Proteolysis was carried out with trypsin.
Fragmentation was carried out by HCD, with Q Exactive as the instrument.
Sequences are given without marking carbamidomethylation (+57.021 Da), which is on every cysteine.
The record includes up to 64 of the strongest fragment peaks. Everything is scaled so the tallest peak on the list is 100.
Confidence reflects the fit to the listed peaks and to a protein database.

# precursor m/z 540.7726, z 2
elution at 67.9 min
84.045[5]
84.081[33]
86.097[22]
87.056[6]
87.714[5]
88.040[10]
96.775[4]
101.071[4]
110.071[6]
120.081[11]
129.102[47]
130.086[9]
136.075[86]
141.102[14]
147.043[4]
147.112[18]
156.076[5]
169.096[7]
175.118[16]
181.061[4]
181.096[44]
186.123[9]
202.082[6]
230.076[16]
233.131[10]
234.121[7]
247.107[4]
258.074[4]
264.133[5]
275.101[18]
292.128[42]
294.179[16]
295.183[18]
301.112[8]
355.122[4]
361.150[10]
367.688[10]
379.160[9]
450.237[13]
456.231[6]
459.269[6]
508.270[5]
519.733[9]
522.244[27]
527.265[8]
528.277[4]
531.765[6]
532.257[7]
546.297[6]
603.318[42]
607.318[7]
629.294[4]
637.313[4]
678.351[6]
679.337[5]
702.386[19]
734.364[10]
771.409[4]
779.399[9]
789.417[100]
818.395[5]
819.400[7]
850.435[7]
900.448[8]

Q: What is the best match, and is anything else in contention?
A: YQSVGSGAGVR
Estimated probability: 99%
Other possibilities: nothing close

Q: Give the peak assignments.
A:
* 84.05 = Q-NH3 immonium
* 101.07 = Q immonium
* 136.08 = Y immonium
* 175.12 = y1
* 202.08 = GSG internal
* 264.13 = a2
* 275.10 = b2-NH3
* 292.13 = b2
* 361.15 = b3-H2O
* 379.16 = b3
* 450.24 = y10-H2O(2+)
* 459.27 = y5
* 531.77 = precursor-H2O(2+)
* 532.26 = precursor-NH3(2+)
* 546.30 = y6
* 603.32 = y7
* 702.39 = y8
* 771.41 = y9-H2O
* 789.42 = y9
* 900.45 = y10-NH3

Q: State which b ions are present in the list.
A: b2 and b3.

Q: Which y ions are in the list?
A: y1, y5, y6, y7, y8 and y9.